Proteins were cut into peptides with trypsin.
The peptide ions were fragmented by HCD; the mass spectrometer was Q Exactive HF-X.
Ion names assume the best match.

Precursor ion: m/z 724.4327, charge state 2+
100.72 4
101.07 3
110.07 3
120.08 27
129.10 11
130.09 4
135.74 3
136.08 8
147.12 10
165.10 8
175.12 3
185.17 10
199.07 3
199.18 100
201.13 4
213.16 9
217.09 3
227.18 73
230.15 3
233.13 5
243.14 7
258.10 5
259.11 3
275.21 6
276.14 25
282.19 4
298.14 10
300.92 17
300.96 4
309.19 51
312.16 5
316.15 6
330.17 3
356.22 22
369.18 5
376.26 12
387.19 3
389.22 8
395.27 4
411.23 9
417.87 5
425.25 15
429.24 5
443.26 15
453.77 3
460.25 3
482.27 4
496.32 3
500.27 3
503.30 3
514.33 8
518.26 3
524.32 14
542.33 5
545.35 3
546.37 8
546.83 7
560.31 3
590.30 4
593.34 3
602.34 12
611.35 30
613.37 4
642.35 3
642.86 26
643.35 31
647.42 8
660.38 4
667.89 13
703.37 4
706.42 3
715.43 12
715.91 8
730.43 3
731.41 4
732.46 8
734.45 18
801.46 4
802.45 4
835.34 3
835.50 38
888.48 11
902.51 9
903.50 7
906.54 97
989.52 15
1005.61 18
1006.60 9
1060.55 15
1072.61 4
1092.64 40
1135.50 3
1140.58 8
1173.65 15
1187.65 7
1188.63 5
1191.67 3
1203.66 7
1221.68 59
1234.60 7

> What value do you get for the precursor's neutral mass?
1446.851 Da = 2 × (m/z − 1.00728).

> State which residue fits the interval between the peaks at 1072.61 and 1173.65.
The gap is 101.04, which matches threonine (T), residue mass 101.05.

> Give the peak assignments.
199.18: a2
906.54: y9
227.18: b2
1221.68: y12
1092.64: y11
835.50: y8
611.35: y12^2
642.86: b13-NH3^2
356.22: b3
1005.61: y10
734.45: y7
425.25: b4-H2O
443.26: b4
1173.65: b12
524.32: b5-H2O
667.89: y13^2
602.34: y12-H2O^2
376.26: y3
715.43: p-H2O^2
129.10: y1-H2O
147.12: y1
298.14: int(ESV-H2O)
647.42: y6
546.37: y5
715.91: p-NH3^2
514.33: a5
546.83: y11^2
243.14: int(IE)
1203.66: y12-H2O
316.15: int(ESV)
275.21: y2
312.16: int(IES-H2O)
542.33: b5
1072.61: b11
130.09: y1-NH3
613.37: b6
453.77: y9^2
199.07: int(ES-H2O)
330.17: int(IES)
230.15: int(TK)
387.19: int(ESVA)
217.09: int(ES)

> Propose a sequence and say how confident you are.
LIESVATSTGLTKK (secure, 99%)

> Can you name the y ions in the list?
y1, y2, y3, y5, y6, y7, y8, y9, y10, y11, y12 and y13.

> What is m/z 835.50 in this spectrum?
m/z 835.50, ion y8, the last 8 residues (TSTGLTKK), charge 1+.

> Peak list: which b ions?
b2, b3, b4, b5, b6, b11 and b12.